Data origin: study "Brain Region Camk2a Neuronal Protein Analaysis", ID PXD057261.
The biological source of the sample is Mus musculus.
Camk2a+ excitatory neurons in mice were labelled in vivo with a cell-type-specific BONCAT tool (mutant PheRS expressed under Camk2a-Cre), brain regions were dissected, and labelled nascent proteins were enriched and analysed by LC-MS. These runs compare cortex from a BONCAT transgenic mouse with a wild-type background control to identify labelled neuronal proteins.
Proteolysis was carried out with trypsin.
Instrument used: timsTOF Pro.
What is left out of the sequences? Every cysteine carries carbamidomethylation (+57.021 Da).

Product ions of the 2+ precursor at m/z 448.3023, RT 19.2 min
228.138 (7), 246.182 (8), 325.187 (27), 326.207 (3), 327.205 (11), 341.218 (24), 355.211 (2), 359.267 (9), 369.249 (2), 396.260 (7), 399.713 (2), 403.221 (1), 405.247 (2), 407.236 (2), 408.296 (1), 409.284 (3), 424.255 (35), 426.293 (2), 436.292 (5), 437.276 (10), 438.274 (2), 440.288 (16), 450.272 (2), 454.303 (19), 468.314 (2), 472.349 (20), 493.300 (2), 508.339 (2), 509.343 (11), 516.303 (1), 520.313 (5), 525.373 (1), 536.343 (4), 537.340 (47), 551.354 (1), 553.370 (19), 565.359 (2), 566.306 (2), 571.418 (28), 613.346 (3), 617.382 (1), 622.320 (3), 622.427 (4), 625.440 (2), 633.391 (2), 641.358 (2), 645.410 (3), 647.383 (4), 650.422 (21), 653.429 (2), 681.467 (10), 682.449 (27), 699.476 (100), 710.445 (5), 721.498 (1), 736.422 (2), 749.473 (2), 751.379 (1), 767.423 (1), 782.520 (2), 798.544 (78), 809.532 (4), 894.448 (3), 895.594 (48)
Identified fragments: y2 at 246.182, y3 at 359.267, y4 at 472.349, y5 at 571.418, y6 at 699.476, y7 at 798.544, b3 at 325.187, b4 at 424.255, b5 at 537.340, b6 at 650.422, y6-NH3 at 682.449, b5-NH3 at 520.313, b6-NH3 at 633.391, a4 at 396.260, a5 at 509.343, a6 at 622.427, precursor at 895.594, internal VQV at 327.205, internal QVL at 341.218, internal VQVL at 440.288, internal QVLI at 454.303
Putative IDs:
#1 PVQVLIVK: confident, 99%
Modifications: none
Elemental formula: C43H78N10O10
Monoisotopic mass: 894.5902 Da
Mass error: -0.2 ppm
Cleavages seen: 6 of 7
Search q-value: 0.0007
Source protein: Atlastin-1 (Atl1, Q8BH66)
Protein positions: 34-41
Organism: Mus musculus
Order not shown by the fragments: V7-K8